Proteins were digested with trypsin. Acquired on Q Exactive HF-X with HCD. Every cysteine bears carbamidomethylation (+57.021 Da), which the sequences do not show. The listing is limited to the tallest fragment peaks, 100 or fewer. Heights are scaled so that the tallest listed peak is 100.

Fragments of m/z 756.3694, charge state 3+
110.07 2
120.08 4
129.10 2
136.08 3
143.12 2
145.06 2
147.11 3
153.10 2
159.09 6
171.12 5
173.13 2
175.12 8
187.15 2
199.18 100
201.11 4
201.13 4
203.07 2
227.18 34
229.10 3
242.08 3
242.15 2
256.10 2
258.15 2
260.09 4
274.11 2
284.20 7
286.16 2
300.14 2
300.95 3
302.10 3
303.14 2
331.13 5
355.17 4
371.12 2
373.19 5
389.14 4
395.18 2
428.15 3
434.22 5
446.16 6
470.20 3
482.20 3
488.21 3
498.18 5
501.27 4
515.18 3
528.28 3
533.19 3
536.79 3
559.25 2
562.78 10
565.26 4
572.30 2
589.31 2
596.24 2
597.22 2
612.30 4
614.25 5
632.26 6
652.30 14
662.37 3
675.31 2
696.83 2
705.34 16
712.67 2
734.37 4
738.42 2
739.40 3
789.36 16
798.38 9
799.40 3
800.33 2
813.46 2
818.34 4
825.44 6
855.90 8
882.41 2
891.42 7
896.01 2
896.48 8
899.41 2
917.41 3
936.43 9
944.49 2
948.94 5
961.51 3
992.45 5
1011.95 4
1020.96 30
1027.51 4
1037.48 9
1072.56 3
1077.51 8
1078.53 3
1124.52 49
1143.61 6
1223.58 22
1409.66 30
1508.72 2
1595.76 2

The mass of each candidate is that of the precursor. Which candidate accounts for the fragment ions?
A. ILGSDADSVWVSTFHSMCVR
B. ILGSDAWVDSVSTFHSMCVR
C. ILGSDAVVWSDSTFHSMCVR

Which one? A, ILGSDADSVWVSTFHSMCVR. b and y ions matched to peaks: 23 for A, 19 for B and 17 for C.

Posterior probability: 99%
Ion assignments: immonium H 110.07; immonium F 120.08; int(LG-CO) 143.12; int(GS) 145.06; immonium W 159.09; int(LG) 171.12; y1 175.12; a2 199.18; int(SD) 203.07; b2 227.18; int(GSD-H2O) 242.08; int(SDA-H2O) 256.10; int(LGS) 258.15; int(GSD) 260.09; int(SDA) 274.11; b3 284.20; int(VW) 286.16; int(DAD) 302.10; int(GSDA) 331.13; int(SDAD) 389.14; y6++ 395.18; y3 434.22; y4 565.26; y10++ 612.30; y5 652.30; y11-NH3++ 696.83; y11++ 705.34; y6 789.36; y13++ 798.38; b15-H2O++ 799.40; y14++ 855.90; y15-H2O++ 882.41; y15++ 891.42; y7 936.43; y16++ 948.94; y17++ 992.45; y18-H2O++ 1011.95; y18++ 1020.96; y8 1037.48; y19++ 1077.51; y9 1124.52; y10 1223.58; y11 1409.66; y12 1508.72; y13 1595.76